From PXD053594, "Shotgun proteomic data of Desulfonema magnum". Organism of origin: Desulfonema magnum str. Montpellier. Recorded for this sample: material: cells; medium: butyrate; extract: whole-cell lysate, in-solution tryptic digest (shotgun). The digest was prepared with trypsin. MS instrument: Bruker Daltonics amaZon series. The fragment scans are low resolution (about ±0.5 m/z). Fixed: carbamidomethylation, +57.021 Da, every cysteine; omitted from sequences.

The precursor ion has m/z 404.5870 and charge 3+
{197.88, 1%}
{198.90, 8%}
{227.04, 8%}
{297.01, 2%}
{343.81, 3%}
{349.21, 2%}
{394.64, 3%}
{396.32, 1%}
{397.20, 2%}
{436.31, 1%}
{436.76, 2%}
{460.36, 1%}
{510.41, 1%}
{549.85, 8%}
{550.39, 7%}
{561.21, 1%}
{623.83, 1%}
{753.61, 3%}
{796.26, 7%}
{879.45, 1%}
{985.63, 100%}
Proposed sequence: LLNGELIALKK (prob. 90%)
Mods: none | Chemical formula: C56H102N14O15 | Theoretical neutral mass: 1210.7649 Da | Precursor mass error: -21.2 ppm | Share of listed intensity explained: 74% | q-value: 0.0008 | From protein: Rubrerythrin (dnm_079730, A0A975BVC0) | Order not shown by the fragments: G4-I7, A8-K11
Fragment annotation: 985.63 = y9; 549.85 = y10++; 227.04 = b2; 753.61 = b7; 436.76 = y8++